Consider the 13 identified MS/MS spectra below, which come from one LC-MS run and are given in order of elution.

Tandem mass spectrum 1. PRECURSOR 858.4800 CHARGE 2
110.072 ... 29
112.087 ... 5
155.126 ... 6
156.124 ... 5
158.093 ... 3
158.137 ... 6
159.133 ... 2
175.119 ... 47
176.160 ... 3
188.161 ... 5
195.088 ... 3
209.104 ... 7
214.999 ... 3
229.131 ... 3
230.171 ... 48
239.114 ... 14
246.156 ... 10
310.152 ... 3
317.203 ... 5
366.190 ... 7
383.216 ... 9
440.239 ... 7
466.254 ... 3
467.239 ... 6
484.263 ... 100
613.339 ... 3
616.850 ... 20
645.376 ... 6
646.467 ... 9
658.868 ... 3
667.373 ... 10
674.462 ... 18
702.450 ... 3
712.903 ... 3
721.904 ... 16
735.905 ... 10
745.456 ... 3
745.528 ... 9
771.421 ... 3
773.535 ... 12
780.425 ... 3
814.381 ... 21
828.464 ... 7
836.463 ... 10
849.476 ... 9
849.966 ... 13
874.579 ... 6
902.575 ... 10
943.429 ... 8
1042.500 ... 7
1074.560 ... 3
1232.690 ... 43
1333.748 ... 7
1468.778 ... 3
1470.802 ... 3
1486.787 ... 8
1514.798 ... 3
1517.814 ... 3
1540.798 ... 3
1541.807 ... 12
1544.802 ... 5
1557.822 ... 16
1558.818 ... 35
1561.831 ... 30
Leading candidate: (+229.16)-SK(+229.16)VEGTGDTHAR [firm]
Modified residues: a TMT 6/10/11-plex tag on the N-terminus and a TMT 6/10/11-plex tag on K2; Chemical formula: C66[13C]8H124N20[15N]2O24; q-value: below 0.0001; Source protein: Synemin (Synm, Q70IV5); Position in protein: 450-461; Species: Mus musculus
Fragment annotation: 110.072 -> imm. H, 112.087 -> imm. R-NH3, 158.093 -> y1-NH3, 175.119 -> y1, 209.104 -> internal-HA, 229.131 -> y2-NH3, 230.171 -> tag ion, 239.114 -> internal-TH, 246.156 -> y2, 310.152 -> internal-THA, 317.203 -> b1, 366.190 -> y3-NH3, 383.216 -> y3, 466.254 -> y4-H2O, 467.239 -> y4-NH3, 484.263 -> y4, 616.850 -> b8(2+), 646.467 -> a2, 667.373 -> b9(2+), 674.462 -> b2, 735.905 -> b10(2+), 771.421 -> b11(2+), 773.535 -> b3, 814.381 -> y8, 849.476 -> p-H2O(2+), 849.966 -> p-NH3(2+), 874.579 -> a4, 902.575 -> b4, 943.429 -> y9, 1042.500 -> y10, 1232.690 -> b8, 1333.748 -> b9, 1470.802 -> b10

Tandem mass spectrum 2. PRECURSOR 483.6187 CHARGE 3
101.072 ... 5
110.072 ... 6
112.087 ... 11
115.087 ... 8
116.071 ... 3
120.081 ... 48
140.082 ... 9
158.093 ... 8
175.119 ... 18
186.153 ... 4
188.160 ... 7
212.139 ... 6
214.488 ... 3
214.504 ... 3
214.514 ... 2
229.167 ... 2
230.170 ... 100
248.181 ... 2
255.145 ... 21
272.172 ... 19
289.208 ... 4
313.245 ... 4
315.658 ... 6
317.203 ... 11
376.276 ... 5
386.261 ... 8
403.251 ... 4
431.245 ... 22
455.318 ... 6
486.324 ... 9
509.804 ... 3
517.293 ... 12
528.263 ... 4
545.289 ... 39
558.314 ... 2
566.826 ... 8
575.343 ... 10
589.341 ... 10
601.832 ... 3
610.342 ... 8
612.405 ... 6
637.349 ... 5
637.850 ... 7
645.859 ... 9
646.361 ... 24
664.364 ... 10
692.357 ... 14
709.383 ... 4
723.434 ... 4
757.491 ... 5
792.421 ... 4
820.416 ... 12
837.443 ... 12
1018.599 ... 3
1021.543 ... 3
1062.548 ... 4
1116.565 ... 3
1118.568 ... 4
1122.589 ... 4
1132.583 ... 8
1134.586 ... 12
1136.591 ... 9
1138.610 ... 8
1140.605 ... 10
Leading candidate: (+229.16)-SNNFQK(+229.16)PR [firm]
Modified residues: a TMT 6/10/11-plex tag on the N-terminus and a TMT 6/10/11-plex tag on K6; Chemical formula: C58[13C]8H107N17[15N]2O17; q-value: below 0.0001
Fragment annotation: 101.072 -> imm. Q, 112.087 -> imm. R-NH3, 120.081 -> imm. F, 158.093 -> y1-NH3, 175.119 -> y1, 230.170 -> tag ion, 255.145 -> y2-NH3, 272.172 -> y2, 289.208 -> a1, 317.203 -> b1, 403.251 -> a2, 431.245 -> b2, 455.318 -> internal-K(+229.16)P, 486.324 -> internal-QK(+229.16), 509.804 -> y6(2+), 517.293 -> a3, 528.263 -> b3-NH3, 545.289 -> b3, 558.314 -> y7-NH3(2+), 566.826 -> y7(2+), 589.341 -> b6(2+), 612.405 -> y3-NH3, 664.364 -> a4, 692.357 -> b4, 757.491 -> y4, 792.421 -> a5, 820.416 -> b5, 1018.599 -> y6

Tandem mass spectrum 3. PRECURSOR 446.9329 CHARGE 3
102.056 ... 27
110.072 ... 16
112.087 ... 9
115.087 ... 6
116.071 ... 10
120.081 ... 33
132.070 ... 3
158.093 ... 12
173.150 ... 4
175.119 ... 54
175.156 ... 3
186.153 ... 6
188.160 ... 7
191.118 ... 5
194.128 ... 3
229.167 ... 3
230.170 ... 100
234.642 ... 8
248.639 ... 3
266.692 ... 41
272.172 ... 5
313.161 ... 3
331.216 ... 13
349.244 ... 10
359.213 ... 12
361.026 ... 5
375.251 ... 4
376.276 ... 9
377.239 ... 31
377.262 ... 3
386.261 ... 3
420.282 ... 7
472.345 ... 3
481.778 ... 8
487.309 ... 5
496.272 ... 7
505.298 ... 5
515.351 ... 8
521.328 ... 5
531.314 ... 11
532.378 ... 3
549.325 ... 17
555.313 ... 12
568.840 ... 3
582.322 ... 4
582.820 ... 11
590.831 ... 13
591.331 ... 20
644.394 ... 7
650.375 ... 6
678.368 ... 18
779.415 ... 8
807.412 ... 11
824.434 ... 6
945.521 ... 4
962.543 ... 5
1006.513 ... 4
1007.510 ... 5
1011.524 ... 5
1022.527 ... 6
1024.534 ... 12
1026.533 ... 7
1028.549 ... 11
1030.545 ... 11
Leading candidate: (+229.16)-FATEEK(+229.16)R [firm]
Modified residues: a TMT 6/10/11-plex tag on the N-terminus and a TMT 6/10/11-plex tag on K6; Chemical formula: C54[13C]8H101N13[15N]2O17; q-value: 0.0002; Source protein: Titin (Ttn, A2ASS6); Position in protein: 1051-1057; Species: Mus musculus
Fragment annotation: 102.056 -> imm. E, 112.087 -> imm. R-NH3, 120.081 -> imm. F, 158.093 -> y1-NH3, 175.119 -> y1, 230.170 -> tag ion, 266.692 -> y2(2+), 331.216 -> y3(2+), 349.244 -> a1, 377.239 -> b1, 420.282 -> a2, 481.778 -> y6(2+), 487.309 -> internal-EK(+229.16), 515.351 -> y2-NH3, 521.328 -> a3, 531.314 -> b3-H2O, 532.378 -> y2, 549.325 -> b3, 644.394 -> y3-NH3, 650.375 -> a4, 678.368 -> b4, 779.415 -> a5, 807.412 -> b5, 945.521 -> y6-NH3, 962.543 -> y6

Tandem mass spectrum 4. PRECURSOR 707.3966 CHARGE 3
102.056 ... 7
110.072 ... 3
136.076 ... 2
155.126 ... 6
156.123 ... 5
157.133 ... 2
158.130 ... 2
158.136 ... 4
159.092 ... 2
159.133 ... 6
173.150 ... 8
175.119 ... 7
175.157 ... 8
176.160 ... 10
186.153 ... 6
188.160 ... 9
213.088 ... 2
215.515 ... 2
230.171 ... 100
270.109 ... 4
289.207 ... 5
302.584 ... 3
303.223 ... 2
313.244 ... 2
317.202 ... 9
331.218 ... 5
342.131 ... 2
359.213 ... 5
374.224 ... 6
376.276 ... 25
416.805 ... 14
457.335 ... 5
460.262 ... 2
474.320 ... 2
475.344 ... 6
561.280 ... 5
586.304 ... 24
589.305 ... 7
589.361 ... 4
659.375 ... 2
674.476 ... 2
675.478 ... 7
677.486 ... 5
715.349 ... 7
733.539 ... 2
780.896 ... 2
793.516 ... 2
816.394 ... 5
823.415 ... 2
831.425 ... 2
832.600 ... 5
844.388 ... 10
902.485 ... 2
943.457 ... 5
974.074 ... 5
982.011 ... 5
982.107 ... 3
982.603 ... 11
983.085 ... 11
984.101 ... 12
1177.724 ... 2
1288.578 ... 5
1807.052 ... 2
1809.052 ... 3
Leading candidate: (+229.16)-SGPDEEVTEDK(+229.16)VK(+229.16) [firm]
Modified residues: a TMT 6/10/11-plex tag on the N-terminus, a TMT 6/10/11-plex tag on K11 and a TMT 6/10/11-plex tag on K13; Chemical formula: C83[13C]12H157N18[15N]3O32; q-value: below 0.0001; Source protein: Ankyrin-3 (Ank3, G5E8K5); Position in protein: 1731-1743; Species: Mus musculus
Fragment annotation: 102.056 -> imm. E, 230.171 -> tag ion, 270.109 -> internal-GPD, 289.207 -> a1, 317.202 -> b1, 342.131 -> internal-PDE, 374.224 -> b2, 376.276 -> y1, 416.805 -> y3(2+), 457.335 -> y2-H2O, 474.320 -> y4(2+), 475.344 -> y2, 586.304 -> b4, 589.361 -> y6(2+), 715.349 -> b5, 816.394 -> a6, 823.415 -> b11(2+), 832.600 -> y3, 844.388 -> b6, 902.485 -> y12(2+), 943.457 -> b7, 1177.724 -> y6, 1288.578 -> b10

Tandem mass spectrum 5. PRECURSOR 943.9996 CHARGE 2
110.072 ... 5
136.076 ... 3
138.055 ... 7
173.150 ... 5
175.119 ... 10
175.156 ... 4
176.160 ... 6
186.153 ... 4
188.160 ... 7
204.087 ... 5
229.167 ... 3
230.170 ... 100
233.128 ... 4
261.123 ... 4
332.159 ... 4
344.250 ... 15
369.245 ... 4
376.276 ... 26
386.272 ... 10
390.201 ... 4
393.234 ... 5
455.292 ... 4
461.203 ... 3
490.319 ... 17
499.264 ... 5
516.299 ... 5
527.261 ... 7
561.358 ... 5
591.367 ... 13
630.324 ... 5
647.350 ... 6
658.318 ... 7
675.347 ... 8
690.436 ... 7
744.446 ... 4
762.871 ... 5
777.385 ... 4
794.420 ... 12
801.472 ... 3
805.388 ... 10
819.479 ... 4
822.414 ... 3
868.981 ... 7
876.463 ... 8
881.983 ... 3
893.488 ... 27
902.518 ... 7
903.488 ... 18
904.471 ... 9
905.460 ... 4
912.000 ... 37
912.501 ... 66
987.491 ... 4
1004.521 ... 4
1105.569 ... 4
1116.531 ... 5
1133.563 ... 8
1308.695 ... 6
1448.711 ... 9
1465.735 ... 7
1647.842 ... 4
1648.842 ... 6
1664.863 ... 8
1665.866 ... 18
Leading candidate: (+229.16)-RC(+57.02)EFVM(+15.99)EVTNK(+229.16) [firm]
Modified residues: a TMT 6/10/11-plex tag on the N-terminus, carbamidomethylation on C2, oxidation on M6 and a TMT 6/10/11-plex tag on K11; Chemical formula: C75[13C]8H137N19[15N]2O24S2; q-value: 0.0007; Source protein: UTP--glucose-1-phosphate uridylyltransferase (Ugp2, Q91ZJ5); Position in protein: 275-285; Species: Mus musculus
Fragment annotation: 230.170 -> tag ion, 376.276 -> y1, 386.272 -> b1, 490.319 -> y2, 591.367 -> y3, 647.350 -> a3, 658.318 -> b3-NH3, 675.347 -> b3, 690.436 -> y4, 794.420 -> a4, 801.472 -> y5-H2O, 805.388 -> b4-NH3, 819.479 -> y5, 822.414 -> b4, 902.518 -> y6-CH4SO, 912.000 -> p-CH4SO(2+), 912.501 -> p-CH4SO(2+) isotope, 1004.521 -> b6-CH4SO, 1133.563 -> b7-CH4SO

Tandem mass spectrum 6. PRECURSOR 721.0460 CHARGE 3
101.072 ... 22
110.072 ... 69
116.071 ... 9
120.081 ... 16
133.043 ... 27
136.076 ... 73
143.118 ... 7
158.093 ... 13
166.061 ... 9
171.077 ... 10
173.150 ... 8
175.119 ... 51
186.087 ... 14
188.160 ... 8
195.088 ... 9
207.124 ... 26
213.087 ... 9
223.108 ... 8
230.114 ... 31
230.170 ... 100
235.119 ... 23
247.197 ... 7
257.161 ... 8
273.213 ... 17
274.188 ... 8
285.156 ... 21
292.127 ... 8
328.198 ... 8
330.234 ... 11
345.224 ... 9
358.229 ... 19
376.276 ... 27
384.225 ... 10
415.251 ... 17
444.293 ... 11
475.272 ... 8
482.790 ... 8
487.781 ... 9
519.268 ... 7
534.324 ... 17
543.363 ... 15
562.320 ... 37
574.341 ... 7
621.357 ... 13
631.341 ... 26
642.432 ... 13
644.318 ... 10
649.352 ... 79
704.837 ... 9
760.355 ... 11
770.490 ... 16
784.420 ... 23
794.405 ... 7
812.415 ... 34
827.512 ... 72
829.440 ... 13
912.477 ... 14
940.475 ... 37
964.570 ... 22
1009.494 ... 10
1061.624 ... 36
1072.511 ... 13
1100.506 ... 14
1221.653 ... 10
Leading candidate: (+229.16)-QGFSYQC(+57.02)PHGQVVVAVR [firm]
Modified residues: a TMT 6/10/11-plex tag on the N-terminus and carbamidomethylation on C7; Chemical formula: C93[13C]4H150N27[15N]O26S; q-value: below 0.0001; Source protein: Dermatopontin (Dpt, Q9QZZ6); Position in protein: 44-60; Species: Mus musculus
Fragment annotation: 101.072 -> imm. Q, 110.072 -> imm. H, 120.081 -> imm. F, 133.043 -> imm. C(cam), 136.076 -> imm. Y, 158.093 -> y1-NH3, 175.119 -> y1, 186.087 -> internal-GQ, 195.088 -> internal-HG, 207.124 -> internal-PH-CO, 230.170 -> tag ion, 235.119 -> internal-PH, 257.161 -> y2-NH3, 274.188 -> y2, 285.156 -> internal-GQV, 292.127 -> internal-YQ, 328.198 -> y3-NH3, 330.234 -> a1, 345.224 -> y3, 358.229 -> b1, 384.225 -> internal-GQVV, 415.251 -> b2, 444.293 -> y4, 482.790 -> y9(2+), 519.268 -> internal-PHGQV, 534.324 -> a3, 543.363 -> y5, 562.320 -> b3, 621.357 -> a4, 631.341 -> b4-H2O, 642.432 -> y6, 649.352 -> b4, 760.355 -> b11(2+), 770.490 -> y7, 784.420 -> a5, 794.405 -> b5-H2O, 812.415 -> b5, 827.512 -> y8, 912.477 -> a6, 940.475 -> b6, 964.570 -> y9, 1061.624 -> y10, 1072.511 -> a7, 1100.506 -> b7, 1221.653 -> y11

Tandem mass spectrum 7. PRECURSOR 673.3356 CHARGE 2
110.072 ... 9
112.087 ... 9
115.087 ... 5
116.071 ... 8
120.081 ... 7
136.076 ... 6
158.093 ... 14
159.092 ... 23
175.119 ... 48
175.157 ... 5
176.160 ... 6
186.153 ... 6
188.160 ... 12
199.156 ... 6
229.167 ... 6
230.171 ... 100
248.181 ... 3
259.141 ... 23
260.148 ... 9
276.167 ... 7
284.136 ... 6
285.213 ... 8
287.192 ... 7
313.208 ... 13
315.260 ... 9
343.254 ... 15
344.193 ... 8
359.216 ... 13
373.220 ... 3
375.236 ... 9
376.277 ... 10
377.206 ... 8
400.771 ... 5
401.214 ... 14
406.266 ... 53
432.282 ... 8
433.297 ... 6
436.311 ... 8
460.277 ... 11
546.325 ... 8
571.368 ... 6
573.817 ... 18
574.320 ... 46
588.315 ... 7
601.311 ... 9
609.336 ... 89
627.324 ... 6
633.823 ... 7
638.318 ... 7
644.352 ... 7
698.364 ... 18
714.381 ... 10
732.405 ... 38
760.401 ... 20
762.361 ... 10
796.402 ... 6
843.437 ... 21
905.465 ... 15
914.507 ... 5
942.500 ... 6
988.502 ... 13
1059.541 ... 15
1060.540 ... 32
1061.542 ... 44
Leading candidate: (+229.16)-M(+15.99)FNWM(+15.99)VTR [good]
Modified residues: a TMT 6/10/11-plex tag on the N-terminus, oxidation on M1 and oxidation on M5; Chemical formula: C57[13C]4H93N14[15N]O15S2; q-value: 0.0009
Fragment annotation: 112.087 -> imm. R-NH3, 120.081 -> imm. F, 158.093 -> y1-NH3, 159.092 -> imm. W, 175.119 -> y1, 230.171 -> tag ion, 259.141 -> y2-NH3, 276.167 -> y2, 375.236 -> y3, 377.206 -> b1, 460.277 -> b2-CH4SO, 574.320 -> b3-CH4SO, 638.318 -> b3, 644.352 -> y5-CH4SO, 760.401 -> b4-CH4SO, 905.465 -> y7-CH4SO

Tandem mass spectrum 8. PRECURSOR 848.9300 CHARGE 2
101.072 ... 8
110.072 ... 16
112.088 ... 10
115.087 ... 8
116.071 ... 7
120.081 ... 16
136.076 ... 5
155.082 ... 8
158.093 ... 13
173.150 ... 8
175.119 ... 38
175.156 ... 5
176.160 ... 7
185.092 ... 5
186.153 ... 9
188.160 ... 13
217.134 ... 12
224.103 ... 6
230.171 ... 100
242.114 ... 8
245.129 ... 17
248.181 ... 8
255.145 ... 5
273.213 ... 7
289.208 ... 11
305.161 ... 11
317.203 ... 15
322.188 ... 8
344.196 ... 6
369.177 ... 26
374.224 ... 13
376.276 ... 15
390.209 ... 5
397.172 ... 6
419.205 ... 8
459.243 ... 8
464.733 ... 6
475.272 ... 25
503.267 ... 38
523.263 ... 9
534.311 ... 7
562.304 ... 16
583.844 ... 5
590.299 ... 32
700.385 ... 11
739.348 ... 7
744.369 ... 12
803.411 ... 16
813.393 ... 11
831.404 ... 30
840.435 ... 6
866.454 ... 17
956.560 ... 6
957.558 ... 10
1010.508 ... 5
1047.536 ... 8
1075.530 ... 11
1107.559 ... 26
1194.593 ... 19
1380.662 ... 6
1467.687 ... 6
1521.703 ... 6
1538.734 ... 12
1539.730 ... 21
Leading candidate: (+229.16)-SGESPGSPFVSNFR [firm]
Modified residues: a TMT 6/10/11-plex tag on the N-terminus; Chemical formula: C72[13C]4H114N19[15N]O24; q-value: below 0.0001
Fragment annotation: 112.088 -> imm. R-NH3, 120.081 -> imm. F, 155.082 -> internal-PG, 158.093 -> y1-NH3, 175.119 -> y1, 185.092 -> internal-SP, 217.134 -> internal-PF-CO, 224.103 -> internal-SPG-H2O, 230.171 -> tag ion, 242.114 -> internal-SPG, 245.129 -> internal-PF, 289.208 -> a1, 305.161 -> y2-NH3, 317.203 -> b1, 322.188 -> y2, 344.196 -> internal-PFV, 374.224 -> b2, 419.205 -> y3-NH3, 475.272 -> a3, 503.267 -> b3, 523.263 -> y4, 562.304 -> a4, 590.299 -> b4, 744.369 -> b6, 803.411 -> a7, 813.393 -> b7-H2O, 831.404 -> b7, 866.454 -> y7, 1010.508 -> y9, 1047.536 -> a9, 1075.530 -> b9, 1107.559 -> y10, 1194.593 -> y11, 1380.662 -> y13

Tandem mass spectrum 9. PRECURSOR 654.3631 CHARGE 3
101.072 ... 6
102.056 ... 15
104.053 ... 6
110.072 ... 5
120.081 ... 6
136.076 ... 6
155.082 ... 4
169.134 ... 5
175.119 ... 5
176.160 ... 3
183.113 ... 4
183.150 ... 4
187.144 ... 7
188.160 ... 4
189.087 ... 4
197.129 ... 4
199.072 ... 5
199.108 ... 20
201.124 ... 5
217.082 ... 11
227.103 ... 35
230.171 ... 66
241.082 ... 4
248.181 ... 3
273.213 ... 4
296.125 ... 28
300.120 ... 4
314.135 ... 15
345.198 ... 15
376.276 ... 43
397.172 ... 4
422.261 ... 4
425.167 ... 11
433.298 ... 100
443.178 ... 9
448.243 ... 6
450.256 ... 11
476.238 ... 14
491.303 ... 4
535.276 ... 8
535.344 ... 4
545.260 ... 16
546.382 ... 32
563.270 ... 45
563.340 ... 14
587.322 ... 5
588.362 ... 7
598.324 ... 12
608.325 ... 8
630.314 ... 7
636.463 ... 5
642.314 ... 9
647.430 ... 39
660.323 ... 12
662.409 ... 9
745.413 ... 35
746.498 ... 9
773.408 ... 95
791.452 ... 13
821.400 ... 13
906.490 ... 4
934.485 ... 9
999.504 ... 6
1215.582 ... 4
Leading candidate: (+229.16)-DMSPLPESEVTLGK(+229.16) [firm]
Modified residues: a TMT 6/10/11-plex tag on the N-terminus and a TMT 6/10/11-plex tag on K14; Chemical formula: C80[13C]8H147N17[15N]2O28S; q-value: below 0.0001; Source protein: Microtubule-associated protein 4 (Map4, P27546); Position in protein: 473-486; Species: Mus musculus
Fragment annotation: 102.056 -> imm. E, 104.053 -> imm. M, 183.113 -> internal-VT-H2O, 189.087 -> internal-ES-CO, 199.072 -> internal-ES-H2O, 199.108 -> internal-PE-CO, 201.124 -> internal-VT, 217.082 -> internal-ES, 227.103 -> internal-PE, 230.171 -> tag ion, 296.125 -> internal-PES-H2O, 314.135 -> internal-PES, 345.198 -> b1, 376.276 -> y1, 433.298 -> y2, 443.178 -> internal-PESE, 448.243 -> a2, 476.238 -> b2, 535.276 -> a3, 545.260 -> b3-H2O, 546.382 -> y3, 563.270 -> b3, 642.314 -> b4-H2O, 647.430 -> y4, 660.323 -> b4, 745.413 -> a5, 746.498 -> y5, 773.408 -> b5, 999.504 -> b7, 1215.582 -> b9

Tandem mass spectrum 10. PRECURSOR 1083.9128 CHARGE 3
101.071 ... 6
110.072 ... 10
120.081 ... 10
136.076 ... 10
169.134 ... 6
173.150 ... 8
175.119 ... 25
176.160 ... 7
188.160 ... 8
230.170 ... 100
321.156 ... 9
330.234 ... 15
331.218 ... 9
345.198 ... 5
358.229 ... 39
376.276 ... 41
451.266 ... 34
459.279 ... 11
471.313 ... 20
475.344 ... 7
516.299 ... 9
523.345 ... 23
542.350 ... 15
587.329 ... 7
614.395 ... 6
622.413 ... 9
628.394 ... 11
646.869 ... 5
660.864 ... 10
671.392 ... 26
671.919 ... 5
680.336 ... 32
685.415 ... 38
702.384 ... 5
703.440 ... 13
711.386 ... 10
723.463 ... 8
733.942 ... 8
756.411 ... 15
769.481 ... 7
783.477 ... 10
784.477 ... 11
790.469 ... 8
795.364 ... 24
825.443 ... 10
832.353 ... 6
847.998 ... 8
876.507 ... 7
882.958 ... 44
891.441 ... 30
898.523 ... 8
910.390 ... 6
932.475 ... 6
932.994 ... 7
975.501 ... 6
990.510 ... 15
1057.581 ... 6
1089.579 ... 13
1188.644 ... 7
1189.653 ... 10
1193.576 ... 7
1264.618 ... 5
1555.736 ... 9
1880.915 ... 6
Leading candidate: (+229.16)-QLAELNK(+229.16)NPVEGFSAGLIDDNDLYR [firm]
Modified residues: a TMT 6/10/11-plex tag on the N-terminus and a TMT 6/10/11-plex tag on K7; Chemical formula: C138[13C]8H231N35[15N]2O46; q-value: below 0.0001; Source protein: Ubiquitin-conjugating enzyme E2 G1 (Ube2g1, P62254); Position in protein: 13-37; Species: Mus musculus
Fragment annotation: 101.071 -> imm. Q, 120.081 -> imm. F, 136.076 -> imm. Y, 175.119 -> y1, 230.170 -> tag ion, 321.156 -> y2-NH3, 330.234 -> a1, 358.229 -> b1, 451.266 -> y3, 471.313 -> b2, 542.350 -> b3, 628.394 -> b7(2+), 671.392 -> b4, 680.336 -> y5, 685.415 -> b8(2+), 733.942 -> b9(2+), 783.477 -> b10(2+), 784.477 -> b5, 795.364 -> y6, 847.998 -> b11(2+), 876.507 -> b12(2+), 898.523 -> b6, 910.390 -> y7, 1057.581 -> b16(2+), 1193.576 -> y10, 1264.618 -> y11, 1555.736 -> y14, 1880.915 -> y17

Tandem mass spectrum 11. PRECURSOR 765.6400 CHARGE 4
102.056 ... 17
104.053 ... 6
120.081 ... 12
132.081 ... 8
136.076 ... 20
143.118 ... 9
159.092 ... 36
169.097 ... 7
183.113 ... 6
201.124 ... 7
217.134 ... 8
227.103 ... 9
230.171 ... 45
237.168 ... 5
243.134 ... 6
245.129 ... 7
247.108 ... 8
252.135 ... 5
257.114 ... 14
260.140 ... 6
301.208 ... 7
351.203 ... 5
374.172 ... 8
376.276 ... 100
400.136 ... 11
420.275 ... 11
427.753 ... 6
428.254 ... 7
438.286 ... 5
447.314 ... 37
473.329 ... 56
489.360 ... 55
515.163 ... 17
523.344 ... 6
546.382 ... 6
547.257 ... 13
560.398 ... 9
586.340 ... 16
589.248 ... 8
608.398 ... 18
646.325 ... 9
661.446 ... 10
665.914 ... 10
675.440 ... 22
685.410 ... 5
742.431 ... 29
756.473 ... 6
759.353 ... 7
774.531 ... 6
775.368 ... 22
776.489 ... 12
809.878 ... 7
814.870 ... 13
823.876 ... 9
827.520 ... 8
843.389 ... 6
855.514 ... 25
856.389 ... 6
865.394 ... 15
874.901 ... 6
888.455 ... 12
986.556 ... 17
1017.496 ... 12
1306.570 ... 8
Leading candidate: (+229.16)-DSDVELEC(+57.02)EVM(+15.99)GTTPFEVTWLK(+229.16) [good]
Modified residues: a TMT 6/10/11-plex tag on the N-terminus, carbamidomethylation on C8, oxidation on M11 and a TMT 6/10/11-plex tag on K22; Chemical formula: C129[13C]8H213N27[15N]2O45S2; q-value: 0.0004; Source protein: Titin (Ttn, A2ASS6); Position in protein: 5857-5878; Species: Mus musculus
Fragment annotation: 102.056 -> imm. E, 104.053 -> imm. M, 120.081 -> imm. F, 159.092 -> imm. W, 230.171 -> tag ion, 374.172 -> internal-PFE, 376.276 -> y1, 438.286 -> y5(2+), 489.360 -> y2, 547.257 -> b3, 646.325 -> b4, 675.440 -> y3, 775.368 -> b5, 776.489 -> y4, 888.455 -> b6, 1017.496 -> b7, 1306.570 -> b9

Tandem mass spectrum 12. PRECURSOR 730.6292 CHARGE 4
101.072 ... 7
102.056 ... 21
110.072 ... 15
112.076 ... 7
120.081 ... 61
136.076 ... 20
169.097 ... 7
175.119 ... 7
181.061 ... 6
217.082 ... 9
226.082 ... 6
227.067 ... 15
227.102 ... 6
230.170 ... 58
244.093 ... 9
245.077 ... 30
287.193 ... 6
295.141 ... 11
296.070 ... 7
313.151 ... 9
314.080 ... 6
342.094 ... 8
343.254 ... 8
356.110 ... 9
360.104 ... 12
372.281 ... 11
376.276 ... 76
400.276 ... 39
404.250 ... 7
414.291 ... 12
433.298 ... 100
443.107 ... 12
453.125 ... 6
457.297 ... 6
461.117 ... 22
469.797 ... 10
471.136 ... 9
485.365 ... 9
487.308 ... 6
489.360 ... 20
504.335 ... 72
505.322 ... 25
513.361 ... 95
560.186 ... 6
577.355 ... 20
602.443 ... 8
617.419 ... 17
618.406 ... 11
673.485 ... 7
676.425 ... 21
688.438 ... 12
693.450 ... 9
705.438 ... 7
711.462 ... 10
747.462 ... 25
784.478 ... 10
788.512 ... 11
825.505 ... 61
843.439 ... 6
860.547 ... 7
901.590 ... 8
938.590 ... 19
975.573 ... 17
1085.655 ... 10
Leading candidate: (+229.16)-GIIPTNLFLQDEDEDEDELAGK(+229.16) [firm]
Modified residues: a TMT 6/10/11-plex tag on the N-terminus and a TMT 6/10/11-plex tag on K22; Chemical formula: C122[13C]8H205N27[15N]2O46; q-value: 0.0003; Source protein: Wolframin (Wfs1, P56695); Position in protein: 258-279; Species: Mus musculus
Fragment annotation: 101.072 -> imm. Q, 102.056 -> imm. E, 120.081 -> imm. F, 217.082 -> internal-DE-CO, 227.067 -> internal-DE-H2O, 230.170 -> tag ion, 244.093 -> internal-QD, 245.077 -> internal-DE, 287.193 -> b1, 295.141 -> internal-PTN-H2O, 313.151 -> internal-PTN, 342.094 -> internal-DED-H2O, 360.104 -> internal-DED, 372.281 -> a2, 376.276 -> y1, 400.276 -> b2, 433.298 -> y2, 485.365 -> a3, 487.308 -> y3-NH3, 504.335 -> y3, 513.361 -> b3, 617.419 -> y4, 693.450 -> b5-H2O, 711.462 -> b5, 825.505 -> b6, 938.590 -> b7, 1085.655 -> b8

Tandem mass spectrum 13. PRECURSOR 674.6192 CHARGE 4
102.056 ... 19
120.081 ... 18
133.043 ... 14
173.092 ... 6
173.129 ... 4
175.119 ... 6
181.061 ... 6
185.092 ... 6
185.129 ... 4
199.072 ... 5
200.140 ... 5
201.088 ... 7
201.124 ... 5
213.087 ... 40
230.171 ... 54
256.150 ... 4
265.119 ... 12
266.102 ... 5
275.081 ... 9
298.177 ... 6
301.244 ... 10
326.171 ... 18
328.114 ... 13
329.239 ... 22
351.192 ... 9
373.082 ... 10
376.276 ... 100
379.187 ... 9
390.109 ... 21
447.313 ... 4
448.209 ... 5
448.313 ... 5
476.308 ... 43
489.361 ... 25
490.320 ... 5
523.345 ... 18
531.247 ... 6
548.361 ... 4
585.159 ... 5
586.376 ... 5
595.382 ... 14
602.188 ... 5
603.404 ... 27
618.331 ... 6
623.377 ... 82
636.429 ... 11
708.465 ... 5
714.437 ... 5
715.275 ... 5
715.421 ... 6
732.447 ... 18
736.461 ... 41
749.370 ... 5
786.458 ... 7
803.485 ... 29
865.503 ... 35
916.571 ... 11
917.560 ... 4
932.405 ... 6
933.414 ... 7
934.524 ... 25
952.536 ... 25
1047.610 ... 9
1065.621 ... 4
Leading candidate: (+229.16)-VFFIESIC(+57.02)NDPDIIAENIK(+229.16) [firm]
Modified residues: a TMT 6/10/11-plex tag on the N-terminus, carbamidomethylation on C8 and a TMT 6/10/11-plex tag on K19; Chemical formula: C117[13C]8H197N25[15N]2O36S; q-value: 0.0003; Source protein: 6-phosphofructo-2-kinase/fructose-2,6-bisphosphatase 1 (Pfkfb1, P70266); Position in protein: 154-172; Species: Mus musculus
Fragment annotation: 102.056 -> imm. E, 120.081 -> imm. F, 133.043 -> imm. C(cam), 173.092 -> internal-AE-CO, 173.129 -> internal-SI-CO, 185.092 -> internal-DP-CO, 185.129 -> internal-IA, 201.088 -> internal-AE, 201.124 -> internal-SI, 213.087 -> internal-DP, 230.171 -> tag ion, 275.081 -> internal-C(+57.02)N, 301.244 -> a1, 326.171 -> internal-PDI, 328.114 -> internal-DPD, 329.239 -> b1, 376.276 -> y1, 390.109 -> internal-C(+57.02)ND, 448.313 -> a2, 476.308 -> b2, 489.361 -> y2, 586.376 -> y3-NH3, 595.382 -> a3, 603.404 -> y3, 623.377 -> b3, 708.465 -> a4, 714.437 -> y4-H2O, 715.421 -> y4-NH3, 732.447 -> y4, 736.461 -> b4, 786.458 -> y5-NH3, 803.485 -> y5, 865.503 -> b5, 916.571 -> y6, 934.524 -> b6-H2O, 952.536 -> b6, 1047.610 -> b7-H2O, 1065.621 -> b7

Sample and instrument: Sample: Mus musculus. Experimental condition: material: skeletal muscle. Proteolysis was carried out with trypsin. The spectra were recorded on Q Exactive HF.